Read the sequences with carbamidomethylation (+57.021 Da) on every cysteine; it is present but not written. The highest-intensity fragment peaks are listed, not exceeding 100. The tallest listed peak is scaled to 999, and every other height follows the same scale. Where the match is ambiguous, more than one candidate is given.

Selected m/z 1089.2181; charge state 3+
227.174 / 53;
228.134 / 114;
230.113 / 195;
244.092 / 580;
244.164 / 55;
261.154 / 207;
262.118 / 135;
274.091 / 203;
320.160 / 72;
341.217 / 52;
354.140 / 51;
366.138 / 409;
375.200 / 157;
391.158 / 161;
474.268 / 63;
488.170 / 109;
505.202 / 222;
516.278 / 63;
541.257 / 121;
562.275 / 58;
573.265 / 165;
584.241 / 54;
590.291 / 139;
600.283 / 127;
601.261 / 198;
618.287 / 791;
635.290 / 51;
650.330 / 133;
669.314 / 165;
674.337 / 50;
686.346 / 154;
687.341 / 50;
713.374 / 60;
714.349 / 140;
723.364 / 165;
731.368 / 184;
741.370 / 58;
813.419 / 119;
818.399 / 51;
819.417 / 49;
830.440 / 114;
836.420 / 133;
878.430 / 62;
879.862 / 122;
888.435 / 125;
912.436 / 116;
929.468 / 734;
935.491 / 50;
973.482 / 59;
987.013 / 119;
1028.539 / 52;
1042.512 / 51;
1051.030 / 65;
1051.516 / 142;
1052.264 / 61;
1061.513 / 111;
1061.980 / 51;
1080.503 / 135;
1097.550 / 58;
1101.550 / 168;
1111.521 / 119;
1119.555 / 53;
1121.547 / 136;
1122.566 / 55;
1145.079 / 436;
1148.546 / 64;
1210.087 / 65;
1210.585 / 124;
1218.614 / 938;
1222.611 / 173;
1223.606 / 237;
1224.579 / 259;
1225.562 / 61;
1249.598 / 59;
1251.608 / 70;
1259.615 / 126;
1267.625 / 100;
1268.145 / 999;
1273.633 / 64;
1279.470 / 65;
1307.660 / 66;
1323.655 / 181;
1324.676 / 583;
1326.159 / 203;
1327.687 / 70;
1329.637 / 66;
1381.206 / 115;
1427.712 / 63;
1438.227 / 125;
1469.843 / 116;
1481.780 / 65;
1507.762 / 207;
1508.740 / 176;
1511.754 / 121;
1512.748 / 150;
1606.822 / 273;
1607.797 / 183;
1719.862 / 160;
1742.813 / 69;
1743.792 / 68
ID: DQFNLIVFSTEATQW(+3.99)RPSLVPASAENVNK (80%); another sequence or form (20%)
Fragment annotation: 227.174 = internal-LI, 228.134 = internal-NL, 230.113 = internal-TQ, 244.092 = b_2, 261.154 = y_2, 262.118 = internal-FN, 341.217 = internal-NLI, 375.200 = internal-FNL, 391.158 = b_3, 474.268 = y_4, 488.170 = b_4-NH3, 505.202 = b_4, 590.291 = a_5, 600.283 = b_5-H2O, 601.261 = b_5-NH3, 618.287 = b_5, 674.337 = y_6, 713.374 = b_6-H2O, 714.349 = b_6-NH3, 731.368 = b_6, 813.419 = b_7-NH3, 830.440 = b_7, 912.436 = y_9-NH3, 929.468 = y_9, 1028.539 = y_10, 1042.512 = y_19-NH3++, 1051.030 = y_19++, 1101.550 = y_20++, 1119.555 = b_19++, 1145.079 = y_21++, 1148.546 = b_10-NH3, 1210.087 = y_22-NH3++, 1210.585 = y_22-NH3++ M+1, 1218.614 = y_22++, 1259.615 = y_23-NH3++, 1268.145 = y_23++, 1323.655 = b_24-NH3++, 1324.676 = y_24++, 1381.206 = y_25++, 1438.227 = y_26++, 1481.780 = y_14, 1511.754 = y_27++

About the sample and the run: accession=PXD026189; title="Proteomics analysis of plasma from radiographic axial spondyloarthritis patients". The sample originates from Homo sapiens. Recorded for this sample: material: depleted plasma; treatment: adalimumab; clinical group: axial spondyloarthritis, non-responder. The digestion used trypsin. Note that the instrument was Q Exactive HF.